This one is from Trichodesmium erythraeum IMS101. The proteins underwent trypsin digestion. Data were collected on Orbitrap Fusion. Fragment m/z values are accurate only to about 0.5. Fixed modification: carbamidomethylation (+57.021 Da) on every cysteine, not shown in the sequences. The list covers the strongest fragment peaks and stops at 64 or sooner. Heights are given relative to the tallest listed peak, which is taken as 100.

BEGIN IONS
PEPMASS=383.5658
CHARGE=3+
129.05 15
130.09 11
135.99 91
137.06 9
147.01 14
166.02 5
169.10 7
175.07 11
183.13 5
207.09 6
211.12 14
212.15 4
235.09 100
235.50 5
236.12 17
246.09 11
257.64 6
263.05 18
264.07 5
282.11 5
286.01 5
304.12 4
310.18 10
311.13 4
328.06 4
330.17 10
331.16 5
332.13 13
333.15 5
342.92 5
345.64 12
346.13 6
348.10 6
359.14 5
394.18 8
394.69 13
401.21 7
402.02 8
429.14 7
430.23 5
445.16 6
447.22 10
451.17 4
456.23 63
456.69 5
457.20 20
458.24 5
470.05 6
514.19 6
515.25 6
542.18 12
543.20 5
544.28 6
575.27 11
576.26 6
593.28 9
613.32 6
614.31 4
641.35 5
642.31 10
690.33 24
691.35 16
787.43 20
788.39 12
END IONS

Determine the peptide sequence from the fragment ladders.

The neutral mass is 1147.676 Da for the 3+ precursor at m/z 383.5658.

y series, C-terminal end first, starting from the mass of water plus a proton (19.018):
y1 147.01: +127.99 = K/Q
y2 246.09: +99.08 = V
y3 359.14: +113.05 = L/I
y4 456.23: +97.09 = P
y5 593.28: +137.05 = H
y6 690.33: +97.05 = P
y7 787.43: +97.10 = P
Step from the final y ion to the whole peptide (MH+): 361.25 = an open gap

Combined: {361.25}PPHPLV(K/Q). These steps give only the mass of each gap. L = Leu or Ile.

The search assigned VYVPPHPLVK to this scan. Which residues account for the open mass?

Gap 361.25 -> VYV (361.200)
Total: 1147.675 Da calculated, 1147.676 Da from the precursor.

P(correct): 99%
Interpreted peaks: y1-H2O 129.05 | imm(Y) 135.99 | y1 147.01 | a2 235.09 | y2 246.09 | b2 263.05 | y6++ 345.64 | y3 359.14 | y7++ 394.69 | y4 456.23 | y5 593.28 | y6 690.33 | y7 787.43 | y7 isotope 788.39